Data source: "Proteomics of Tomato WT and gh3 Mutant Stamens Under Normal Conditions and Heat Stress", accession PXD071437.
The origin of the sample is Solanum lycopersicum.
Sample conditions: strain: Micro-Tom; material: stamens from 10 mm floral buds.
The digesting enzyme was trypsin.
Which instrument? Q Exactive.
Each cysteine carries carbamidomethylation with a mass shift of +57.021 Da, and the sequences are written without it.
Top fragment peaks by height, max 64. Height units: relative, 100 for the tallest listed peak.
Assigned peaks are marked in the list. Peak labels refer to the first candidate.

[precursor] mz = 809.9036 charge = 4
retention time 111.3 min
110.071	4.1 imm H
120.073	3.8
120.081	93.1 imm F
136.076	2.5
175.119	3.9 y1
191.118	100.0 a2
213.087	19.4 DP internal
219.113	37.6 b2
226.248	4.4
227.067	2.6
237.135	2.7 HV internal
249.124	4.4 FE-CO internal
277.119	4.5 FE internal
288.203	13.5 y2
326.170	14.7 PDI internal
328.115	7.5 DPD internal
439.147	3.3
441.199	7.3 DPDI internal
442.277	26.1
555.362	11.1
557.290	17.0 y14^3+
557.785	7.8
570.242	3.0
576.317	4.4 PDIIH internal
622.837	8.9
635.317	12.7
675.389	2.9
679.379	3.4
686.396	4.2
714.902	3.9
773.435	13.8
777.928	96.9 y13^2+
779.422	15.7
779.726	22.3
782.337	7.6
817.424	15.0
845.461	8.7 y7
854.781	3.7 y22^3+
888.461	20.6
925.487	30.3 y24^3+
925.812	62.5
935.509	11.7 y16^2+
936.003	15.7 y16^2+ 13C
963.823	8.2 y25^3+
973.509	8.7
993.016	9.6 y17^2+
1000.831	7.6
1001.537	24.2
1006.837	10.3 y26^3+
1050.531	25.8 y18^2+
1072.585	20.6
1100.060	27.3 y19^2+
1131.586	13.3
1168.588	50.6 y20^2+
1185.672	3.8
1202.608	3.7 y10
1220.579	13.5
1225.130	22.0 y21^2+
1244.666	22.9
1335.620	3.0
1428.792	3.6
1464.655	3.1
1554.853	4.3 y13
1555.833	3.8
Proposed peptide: AFEDPDIIHVDDTVDPVRDLEVISEELR [99%]
Mods: none; Chemical formula: C141H222N36O51; Monoisotopic mass: 3235.5885 Da; Error: -1.0 ppm; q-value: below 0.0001; Source protein: Obg-like ATPase 1 (LOC101266277, A0A3Q7EY39); Residues: 128-155; Taxon: Solanum lycopersicum
Further peaks fit a co-eluting peptide: RSVYEPLQTGLIAIDSMIPIGR [z=3] - y4 442.277, y5 555.362, b5 635.317, y7 773.435, y8 888.461, b8 973.509, y10 1072.585, b10 1131.586, y11 1185.672, b11 1244.666, b13 1428.792